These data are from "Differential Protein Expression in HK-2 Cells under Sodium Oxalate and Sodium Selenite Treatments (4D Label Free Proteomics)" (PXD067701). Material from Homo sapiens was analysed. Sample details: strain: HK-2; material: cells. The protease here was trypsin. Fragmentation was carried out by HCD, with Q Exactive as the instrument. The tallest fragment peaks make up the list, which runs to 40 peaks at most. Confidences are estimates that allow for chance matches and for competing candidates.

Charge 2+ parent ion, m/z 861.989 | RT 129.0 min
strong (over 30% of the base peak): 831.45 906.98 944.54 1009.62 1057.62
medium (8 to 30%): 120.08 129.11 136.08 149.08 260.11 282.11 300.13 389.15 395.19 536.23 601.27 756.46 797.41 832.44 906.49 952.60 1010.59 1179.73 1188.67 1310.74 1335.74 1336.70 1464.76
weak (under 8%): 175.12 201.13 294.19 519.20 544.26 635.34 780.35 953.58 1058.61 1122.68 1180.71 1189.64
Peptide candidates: {"DPSIMGIGPVPAISGALK": "90%"}
Modifications: none | Chemical formula: C77H131N19O23S | Calculated monoisotopic mass: 1721.9386 Da | Matched intensity: 23% | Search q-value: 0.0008 | Organism: Homo sapiens | Precursor neutral mass: 1721.963 Da | Residues whose order the peaks leave open: D1-I4, P9-V10, P11-K18
Assigned peaks: b3-18 = 282.11 | b4-18 = 395.19 | b6 = 601.27 | y8 = 756.46 | y10 = 952.60 | y11 = 1009.62 | y12 = 1122.68 | y13 = 1179.73 | y14 = 1310.74